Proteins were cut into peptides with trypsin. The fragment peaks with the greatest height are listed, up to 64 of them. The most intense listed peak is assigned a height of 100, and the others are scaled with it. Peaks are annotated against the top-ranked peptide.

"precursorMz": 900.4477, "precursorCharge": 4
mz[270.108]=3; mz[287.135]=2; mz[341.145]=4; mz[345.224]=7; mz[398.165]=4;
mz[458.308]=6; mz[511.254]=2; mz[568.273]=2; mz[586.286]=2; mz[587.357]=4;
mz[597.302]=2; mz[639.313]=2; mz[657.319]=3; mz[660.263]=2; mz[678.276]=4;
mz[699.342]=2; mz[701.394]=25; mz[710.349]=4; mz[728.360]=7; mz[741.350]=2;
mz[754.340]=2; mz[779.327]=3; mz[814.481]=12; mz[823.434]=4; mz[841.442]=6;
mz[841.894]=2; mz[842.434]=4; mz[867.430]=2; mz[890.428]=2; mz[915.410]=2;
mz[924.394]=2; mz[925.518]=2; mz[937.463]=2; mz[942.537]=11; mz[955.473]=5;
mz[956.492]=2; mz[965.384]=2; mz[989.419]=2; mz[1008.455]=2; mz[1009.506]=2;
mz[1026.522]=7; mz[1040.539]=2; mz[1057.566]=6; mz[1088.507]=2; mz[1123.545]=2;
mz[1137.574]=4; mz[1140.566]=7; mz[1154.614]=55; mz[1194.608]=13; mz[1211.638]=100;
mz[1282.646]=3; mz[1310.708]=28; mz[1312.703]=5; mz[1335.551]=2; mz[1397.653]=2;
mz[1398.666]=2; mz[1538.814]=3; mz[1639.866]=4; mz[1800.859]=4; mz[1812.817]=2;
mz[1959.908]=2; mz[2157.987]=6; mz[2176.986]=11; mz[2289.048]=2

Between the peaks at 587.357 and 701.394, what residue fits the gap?
Spacing 114.037 -> asparagine (N), residue mass 114.043.

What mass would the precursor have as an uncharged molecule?
3597.762 Da; that is (m/z − 1.00728) times 4.

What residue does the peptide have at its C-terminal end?
Arginine, written R.

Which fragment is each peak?
| m/z | ion |
|---|---|
| 345.22 | y3 +VAR |
| 458.31 | y4 +I |
| 587.36 | y5 +E |
| 701.39 | y6 +N |
| 814.48 | y7 +I |
| 942.54 | y8 +Q |
| 1057.57 | y9 +D |
| 1154.61 | y10 +P |
| 1211.64 | y11 +G |
| 1310.71 | y12 +V |
| 1538.81 | y14 +DI |
| 1639.87 | y15 +T |
| 1194.61 | y23²⁺ |
| 586.29 | b6 |
| 657.32 | b7 +A |
| 728.36 | b8 +A |
| 841.44 | b9 +L |
| 955.47 | b10 +N |
| 1026.52 | b11 +A |
| 1140.57 | b12 +N |
| 1282.65 | b14 +AA |
| 1397.65 | b15 +D |
| 699.34 | b15²⁺ |
| 1959.91 | b21 |
| 1088.51 | b23²⁺ +TD |
| 2289.05 | b24 +I |
| 925.52 | y8-NH3 |
| 1040.54 | y9-NH3 |
| 1137.57 | y10-NH3 |
| 568.27 | b6-H2O |
| 639.31 | b7-H2O |
| 710.35 | b8-H2O |
| 823.43 | b9-H2O |
| 937.46 | b10-H2O |
| 1009.51 | b11-NH3 |
| 1123.55 | b12-NH3 |
| 597.30 | b13-H2O²⁺ |
| 741.35 | b16-NH3²⁺ |
| 841.89 | b19-NH3²⁺ |
| 915.41 | b20-NH3²⁺ |
| 2157.99 | b23-H2O |
| 270.11 | GPD internal |
| 341.15 | PDQ internal |
| 398.17 | GPDQ internal |
| 1398.67 | b15 isotope |

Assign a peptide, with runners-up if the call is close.
EKAAADAALNANAADTGGSM[+15.9949]ITDIVGPDQINEIVAR
Chance of being right: 99%

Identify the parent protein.
Clp R domain-containing protein (SMACR_08097, A0A8S8ZQW4), residues 538 to 573.

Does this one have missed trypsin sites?
No cut occurred after K2, so the count is 1.

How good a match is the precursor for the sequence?
The theoretical m/z is 900.4468, which gives an error of +1.0 ppm.

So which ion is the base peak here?
The identity of the m/z 1211.638 peak is y11: the last 11 residues (GPDQINEIVAR), charge 1+.